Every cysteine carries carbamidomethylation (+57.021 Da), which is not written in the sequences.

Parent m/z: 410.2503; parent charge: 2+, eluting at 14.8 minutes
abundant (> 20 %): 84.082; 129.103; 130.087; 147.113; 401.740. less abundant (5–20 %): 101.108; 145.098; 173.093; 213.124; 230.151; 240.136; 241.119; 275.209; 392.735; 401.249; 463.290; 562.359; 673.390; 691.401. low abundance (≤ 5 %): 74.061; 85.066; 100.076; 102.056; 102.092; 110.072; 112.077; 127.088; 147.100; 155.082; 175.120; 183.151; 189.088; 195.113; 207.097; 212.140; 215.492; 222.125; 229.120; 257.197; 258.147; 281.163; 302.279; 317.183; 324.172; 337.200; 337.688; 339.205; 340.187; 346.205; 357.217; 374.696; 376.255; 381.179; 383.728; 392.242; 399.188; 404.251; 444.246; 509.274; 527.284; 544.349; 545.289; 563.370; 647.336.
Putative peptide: KEVSTKK
Confidence: 99%
Chemical formula: C35H66N10O12; Calculated mass: 818.4862 Da; Error: -0.1 ppm; Bonds covered: 6 of 6
Identified fragments: 147.11 y1 | 275.21 y2 | 376.26 y3 | 463.29 y4 | 562.36 y5 | 691.40 y6 | 346.21 y6++ | 258.15 b2 | 357.22 b3 | 444.25 b4 | 673.39 b6 | 337.20 b6++ | 129.10 y1-H2O | 130.09 y1-NH3 | 257.20 y2-H2O | 544.35 y5-H2O | 337.69 y6-NH3++ | 240.14 b2-H2O | 241.12 b2-NH3 | 339.21 b3-H2O | 340.19 b3-NH3 | 527.28 b5-H2O | 101.11 a1 | 230.15 a2 | 401.25 prec-H2O++ | 401.74 prec-NH3++ | 189.09 internal ST | 229.12 internal EV | 317.18 internal STK | 74.06 imm. T | 84.08 imm. K-NH3 | 102.06 imm. E

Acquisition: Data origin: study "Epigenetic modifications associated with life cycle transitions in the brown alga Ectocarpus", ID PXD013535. Source species: Ectocarpus siliculosus. The sample: strain: Ec32; material: histones from isolated nuclei; extract: acid-extracted histones, SDS-PAGE gel band, protease digest. The sample was digested using trypsin. Mass spectrometer: Q Exactive HF-X. Fragmentation method: HCD.